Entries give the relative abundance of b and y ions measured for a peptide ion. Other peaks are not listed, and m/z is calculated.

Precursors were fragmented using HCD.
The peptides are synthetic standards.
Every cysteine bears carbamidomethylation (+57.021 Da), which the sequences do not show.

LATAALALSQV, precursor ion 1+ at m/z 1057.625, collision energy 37
m/z 185.1284 intensidad 6572 = b2
m/z 246.1448 intensidad 463 = y2
m/z 286.1761 intensidad 3271 = b3
m/z 333.1768 intensidad 554 = y3
m/z 357.2133 intensidad 6040 = b4
m/z 428.2504 intensidad 10000 = b5
m/z 541.3344 intensidad 3438 = b6
m/z 612.3715 intensidad 1477 = b7

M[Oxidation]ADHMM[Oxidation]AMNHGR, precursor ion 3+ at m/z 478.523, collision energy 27
m/z 175.1190 intensidad 2065 = y1
m/z 185.1033 intensidad 3362 = y3^2
m/z 219.0798 intensidad 2637 = b2
m/z 232.1404 intensidad 5332 = y2
m/z 242.1248 intensidad 2637 = y4^2
m/z 301.6067 intensidad 1035 = b5^2
m/z 307.6450 intensidad 1277 = y5^2
m/z 334.1067 intensidad 1761 = b3
m/z 343.1636 intensidad 1274 = y6^2
m/z 369.1993 intensidad 6797 = y3
m/z 375.1244 intensidad 873 = b6^2
m/z 410.6430 intensidad 1064 = b7^2
m/z 416.6813 intensidad 2776 = y7^2
m/z 471.1656 intensidad 1975 = b4
m/z 482.2015 intensidad 3911 = y8^2
m/z 483.2422 intensidad 10000 = y4
m/z 550.7310 intensidad 6719 = y9^2
m/z 602.2061 intensidad 3098 = b5
m/z 608.2444 intensidad 6846 = y10^2
m/z 614.2827 intensidad 4299 = y5
m/z 643.7630 intensidad 4756 = y11^2
m/z 685.3198 intensidad 1405 = y6
m/z 820.2786 intensidad 1332 = b7
m/z 832.3552 intensidad 1337 = y7

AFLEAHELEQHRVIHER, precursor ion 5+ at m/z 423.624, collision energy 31
m/z 175.1190 intensidad 2277 = y1
m/z 219.1128 intensidad 1130 = b2
m/z 221.1139 intensidad 97 = y3^2
m/z 304.1616 intensidad 651 = y2
m/z 316.1825 intensidad 94 = y7^3
m/z 335.1714 intensidad 75 = b6^2
m/z 358.8687 intensidad 64 = y8^3
m/z 405.2407 intensidad 676 = y6^2
m/z 439.5776 intensidad 107 = y10^3
m/z 441.2205 intensidad 1193 = y3
m/z 473.7701 intensidad 1946 = y7^2
m/z 528.2781 intensidad 8877 = y12^3
m/z 532.2766 intensidad 84 = b5
m/z 537.7994 intensidad 2401 = y8^2
m/z 551.9571 intensidad 3237 = y13^3
m/z 554.3045 intensidad 570 = y4
m/z 594.9713 intensidad 2852 = y14^3
m/z 602.3207 intensidad 3093 = y9^2
m/z 632.6660 intensidad 1433 = y15^3
m/z 653.3729 intensidad 687 = y5
m/z 658.8627 intensidad 5972 = y10^2
m/z 723.3840 intensidad 10000 = y11^2
m/z 731.3653 intensidad 420 = b12^2
m/z 791.9135 intensidad 1633 = y12^2
m/z 827.4321 intensidad 927 = y13^2
m/z 891.9534 intensidad 98 = y14^2

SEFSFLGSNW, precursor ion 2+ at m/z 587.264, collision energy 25
m/z 205.0972 intensidad 10000 = y1
m/z 217.0819 intensidad 9253 = b2
m/z 319.1401 intensidad 6670 = y2
m/z 364.1503 intensidad 3113 = b3
m/z 451.1823 intensidad 1660 = b4
m/z 463.1936 intensidad 5952 = y4
m/z 576.2776 intensidad 4937 = y5
m/z 598.2507 intensidad 2367 = b5
m/z 711.3348 intensidad 3210 = b6
m/z 723.3461 intensidad 1912 = y6
m/z 957.4465 intensidad 1896 = y8

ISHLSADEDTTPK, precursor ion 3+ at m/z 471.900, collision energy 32
m/z 147.1128 intensidad 1605 = y1
m/z 201.1234 intensidad 424 = b2
m/z 244.1656 intensidad 10000 = y2
m/z 269.6528 intensidad 325 = b5^2
m/z 281.1476 intensidad 62 = y5^2
m/z 338.1823 intensidad 4827 = b3
m/z 345.2133 intensidad 1594 = y3
m/z 362.6848 intensidad 756 = b7^2
m/z 427.2061 intensidad 177 = b8^2
m/z 446.2609 intensidad 2327 = y4
m/z 451.2664 intensidad 1023 = b4
m/z 484.7196 intensidad 107 = b9^2
m/z 538.2984 intensidad 1025 = b5
m/z 561.2878 intensidad 4409 = y5
m/z 607.2884 intensidad 437 = y11^2
m/z 609.3355 intensidad 945 = b6
m/z 650.8044 intensidad 1132 = y12^2
m/z 690.3304 intensidad 2135 = y6
m/z 724.3624 intensidad 1860 = b7
m/z 805.3574 intensidad 1743 = y7
m/z 853.4050 intensidad 283 = b8
m/z 876.3945 intensidad 616 = y8
m/z 963.4266 intensidad 939 = y9
m/z 968.4319 intensidad 197 = b9
m/z 1076.5106 intensidad 988 = y10

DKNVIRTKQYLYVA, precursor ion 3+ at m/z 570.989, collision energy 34
m/z 189.1234 intensidad 10000 = y2
m/z 244.1292 intensidad 5825 = b2
m/z 352.1867 intensidad 548 = y3
m/z 358.1721 intensidad 3079 = b3
m/z 363.7165 intensidad 280 = b6^2
m/z 457.2405 intensidad 2065 = b4
m/z 478.2878 intensidad 1559 = b8^2
m/z 493.2713 intensidad 5801 = y8^2
m/z 542.3171 intensidad 3582 = b9^2
m/z 570.3246 intensidad 2211 = b5
m/z 571.3218 intensidad 2283 = y9^2
m/z 623.8488 intensidad 7842 = b10^2
m/z 627.8639 intensidad 472 = y10^2
m/z 680.3908 intensidad 9077 = b11^2
m/z 726.4257 intensidad 1687 = b6
m/z 734.4196 intensidad 829 = y12^2
m/z 761.9225 intensidad 9077 = b12^2
m/z 811.4567 intensidad 763 = b13^2
m/z 827.4734 intensidad 563 = b7
m/z 955.5684 intensidad 928 = b8
m/z 1083.6270 intensidad 1084 = b9
m/z 1246.6902 intensidad 770 = b10

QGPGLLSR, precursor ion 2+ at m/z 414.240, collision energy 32
m/z 175.1190 intensidad 2937 = y1
m/z 186.0873 intensidad 858 = b2
m/z 262.1510 intensidad 4304 = y2
m/z 283.1401 intensidad 106 = b3
m/z 321.7003 intensidad 5420 = y6^2
m/z 350.2110 intensidad 118 = y7^2
m/z 375.2350 intensidad 9946 = y3
m/z 488.3191 intensidad 3562 = y4
m/z 545.3406 intensidad 8374 = y5
m/z 642.3933 intensidad 10000 = y6
m/z 653.3617 intensidad 146 = b7
m/z 699.4148 intensidad 2598 = y7

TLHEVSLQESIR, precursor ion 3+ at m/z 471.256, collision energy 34
m/z 175.1190 intensidad 3171 = y1
m/z 188.1212 intensidad 90 = y3^2
m/z 215.1390 intensidad 300 = b2
m/z 288.2030 intensidad 1007 = y2
m/z 316.6718 intensidad 334 = y5^2
m/z 352.1979 intensidad 2639 = b3
m/z 373.2138 intensidad 90 = y6^2
m/z 375.2350 intensidad 5176 = y3
m/z 390.7162 intensidad 117 = b7^2
m/z 481.2405 intensidad 3105 = b4
m/z 504.2776 intensidad 10000 = y4
m/z 580.3090 intensidad 2264 = b5
m/z 599.3148 intensidad 94 = y10^2
m/z 632.3362 intensidad 6475 = y5
m/z 667.3409 intensidad 4294 = b6
m/z 745.4203 intensidad 552 = y6
m/z 780.4250 intensidad 491 = b7
m/z 832.4523 intensidad 126 = y7
m/z 908.4836 intensidad 138 = b8

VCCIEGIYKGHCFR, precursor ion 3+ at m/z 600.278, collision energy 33
m/z 175.1190 intensidad 3914 = y1
m/z 260.1064 intensidad 3123 = b2
m/z 322.1874 intensidad 947 = y2
m/z 402.7003 intensidad 767 = y6^2
m/z 420.1370 intensidad 881 = b3
m/z 482.2180 intensidad 1061 = y3
m/z 484.2320 intensidad 2202 = y7^2
m/z 540.7740 intensidad 803 = y8^2
m/z 569.2847 intensidad 4353 = y9^2
m/z 619.2769 intensidad 887 = y4
m/z 633.8060 intensidad 5186 = y10^2
m/z 676.2984 intensidad 6323 = y5
m/z 690.3481 intensidad 4019 = y11^2
m/z 770.3634 intensidad 10000 = y12^2
m/z 804.3934 intensidad 3081 = y6
m/z 850.3787 intensidad 4839 = y13^2
m/z 967.4567 intensidad 5103 = y7
m/z 1137.5623 intensidad 3071 = y9
m/z 1266.6049 intensidad 2303 = y10

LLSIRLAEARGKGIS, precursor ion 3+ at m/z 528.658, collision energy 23
m/z 106.0499 intensidad 1099 = y1
m/z 219.1339 intensidad 218 = y2
m/z 227.1754 intensidad 2419 = b2
m/z 344.7086 intensidad 10000 = y7^2
m/z 635.8831 intensidad 428 = y12^2
m/z 654.9092 intensidad 801 = b12^2
m/z 679.3992 intensidad 7061 = y13^2
m/z 683.4199 intensidad 1032 = b13^2
m/z 735.9412 intensidad 1444 = y14^2
m/z 739.9619 intensidad 1099 = b14^2
m/z 896.5564 intensidad 2739 = b8

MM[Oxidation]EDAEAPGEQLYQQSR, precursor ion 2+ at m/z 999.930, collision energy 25
m/z 175.1190 intensidad 184 = y1
m/z 262.1510 intensidad 376 = y2
m/z 279.0832 intensidad 627 = b2
m/z 390.2096 intensidad 560 = y3
m/z 408.1258 intensidad 489 = b3
m/z 518.2681 intensidad 806 = y4
m/z 523.1527 intensidad 737 = b4
m/z 594.1898 intensidad 862 = b5
m/z 603.2991 intensidad 212 = y10^2
m/z 638.8177 intensidad 92 = y11^2
m/z 681.3315 intensidad 825 = y5
m/z 723.2324 intensidad 1584 = b6
m/z 794.2695 intensidad 3408 = b7
m/z 794.4155 intensidad 458 = y6
m/z 860.8923 intensidad 225 = y15^2
m/z 891.3223 intensidad 121 = b8
m/z 922.4741 intensidad 629 = y7
m/z 934.4100 intensidad 113 = y16^2
m/z 948.3438 intensidad 32 = b9
m/z 1051.5167 intensidad 189 = y8
m/z 1077.3864 intensidad 244 = b10
m/z 1108.5382 intensidad 379 = y9
m/z 1205.5909 intensidad 10000 = y10
m/z 1276.6281 intensidad 2803 = y11
m/z 1318.5289 intensidad 336 = b12
m/z 1405.6707 intensidad 864 = y12
m/z 1476.7078 intensidad 362 = y13
m/z 1481.5923 intensidad 256 = b13
m/z 1591.7347 intensidad 231 = y14
m/z 1609.6509 intensidad 36 = b14
m/z 1720.7773 intensidad 274 = y15
m/z 1737.7095 intensidad 42 = b15

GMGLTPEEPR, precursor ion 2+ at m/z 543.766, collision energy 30
m/z 175.1190 intensidad 209 = y1
m/z 189.0692 intensidad 1023 = b2
m/z 246.0907 intensidad 2455 = b3
m/z 272.1717 intensidad 2064 = y2
m/z 314.1585 intensidad 1556 = y5^2
m/z 359.1747 intensidad 411 = b4
m/z 364.6823 intensidad 920 = y6^2
m/z 401.2143 intensidad 490 = y3
m/z 460.2224 intensidad 1035 = b5
m/z 530.2569 intensidad 397 = y4
m/z 627.3097 intensidad 10000 = y5
m/z 728.3574 intensidad 5776 = y6
m/z 841.4414 intensidad 551 = y7
m/z 898.4629 intensidad 3442 = y8